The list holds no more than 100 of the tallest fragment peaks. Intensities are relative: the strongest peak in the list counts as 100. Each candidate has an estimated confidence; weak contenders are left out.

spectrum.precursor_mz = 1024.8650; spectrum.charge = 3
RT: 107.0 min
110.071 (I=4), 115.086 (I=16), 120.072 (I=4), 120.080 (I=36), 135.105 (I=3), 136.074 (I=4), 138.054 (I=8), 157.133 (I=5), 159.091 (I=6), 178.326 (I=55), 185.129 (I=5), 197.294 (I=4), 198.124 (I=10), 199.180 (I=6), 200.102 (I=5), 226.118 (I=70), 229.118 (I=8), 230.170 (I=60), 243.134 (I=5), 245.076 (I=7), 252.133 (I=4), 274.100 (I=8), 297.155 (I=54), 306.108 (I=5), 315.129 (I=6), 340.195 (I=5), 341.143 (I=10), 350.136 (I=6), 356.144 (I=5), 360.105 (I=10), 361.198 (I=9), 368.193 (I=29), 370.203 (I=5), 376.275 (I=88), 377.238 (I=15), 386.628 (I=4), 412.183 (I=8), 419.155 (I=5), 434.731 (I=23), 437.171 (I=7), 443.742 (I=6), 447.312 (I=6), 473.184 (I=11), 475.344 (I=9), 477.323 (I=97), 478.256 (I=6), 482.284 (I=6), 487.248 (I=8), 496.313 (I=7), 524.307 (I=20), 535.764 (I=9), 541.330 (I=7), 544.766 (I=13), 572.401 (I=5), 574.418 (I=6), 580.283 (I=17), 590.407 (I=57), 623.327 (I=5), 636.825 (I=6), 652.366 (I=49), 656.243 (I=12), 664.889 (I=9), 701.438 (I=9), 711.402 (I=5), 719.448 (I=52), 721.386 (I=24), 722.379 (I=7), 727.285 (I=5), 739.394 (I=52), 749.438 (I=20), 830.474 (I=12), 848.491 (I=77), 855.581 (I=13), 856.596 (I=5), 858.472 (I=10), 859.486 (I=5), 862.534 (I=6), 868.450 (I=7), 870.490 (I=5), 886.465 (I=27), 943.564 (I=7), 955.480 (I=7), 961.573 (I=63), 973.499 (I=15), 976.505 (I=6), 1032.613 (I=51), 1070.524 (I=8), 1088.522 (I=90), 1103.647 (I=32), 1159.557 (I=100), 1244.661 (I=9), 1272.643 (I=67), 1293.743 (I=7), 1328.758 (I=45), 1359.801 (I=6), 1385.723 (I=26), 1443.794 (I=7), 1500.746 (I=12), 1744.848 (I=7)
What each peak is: {"y1 +K[TMT6plex]": 376.275, "y2 +T": 477.323, "y3 +L": 590.407, "y4 +E": 719.448, "y5 +E": 848.491, "y6 +L": 961.573, "y7 +A": 1032.613, "y8 +A": 1103.647, "y10 +PQ": 1328.758, "y10++": 664.889, "y11 +D": 1443.794, "b1 +[TMT6plex]-F": 377.238, "b2 +F": 524.307, "b3 +Q": 652.366, "b4 +S": 739.394, "b5 +F": 886.465, "b6 +S": 973.499, "b7 +D": 1088.522, "b8 +A": 1159.557, "b9 +L": 1272.643, "b10 +I": 1385.723, "b11 +D": 1500.746, "y3-H2O": 572.401, "y4-H2O": 701.438, "y5-H2O": 830.474, "y6-H2O": 943.564, "b4-H2O": 721.386, "b5-H2O": 868.450, "b6-H2O": 955.480, "b7-H2O": 1070.524, "a2": 496.313, "a4": 711.402, "a5": 858.472, "int. AL-CO": 157.133, "int. AL": 185.129, "int. PQ-CO": 198.124, "int. QA": 200.102, "int. PQ": 226.118, "int. ID": 229.118, "int. LE": 243.134, "int. DE": 245.076, "int. PQA": 297.155, "int. DPQ": 341.143, "int. FSD": 350.136, "int. DED": 360.105, "int. PQAA": 368.193, "int. DPQA": 412.183, "int. IDED": 473.184, "imm F": 120.080, "tag ion": 230.170}
Sequence: [TMT6plex]-FFQSFSDALIDEDPQAALEELTK[TMT6plex] (99%)
Molecular formula: C134[13C]8H216N28[15N]2O45 | Monoisotopic mass: 3071.5745 Da | Mass error: -0.4 ppm | Explained intensity: 78% | Bond coverage: 21 of 22 | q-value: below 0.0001 | Measured neutral mass: 3071.573 Da

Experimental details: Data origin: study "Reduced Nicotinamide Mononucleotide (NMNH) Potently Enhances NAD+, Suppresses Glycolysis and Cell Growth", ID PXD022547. Taxon: Homo sapiens. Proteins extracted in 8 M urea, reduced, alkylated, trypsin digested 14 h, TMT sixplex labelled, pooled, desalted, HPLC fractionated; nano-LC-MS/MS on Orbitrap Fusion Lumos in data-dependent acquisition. Recorded for this sample: material: cultured cells. Protease used: trypsin. For these measurements the instrument was Orbitrap Fusion Lumos and fragmentation was done by HCD.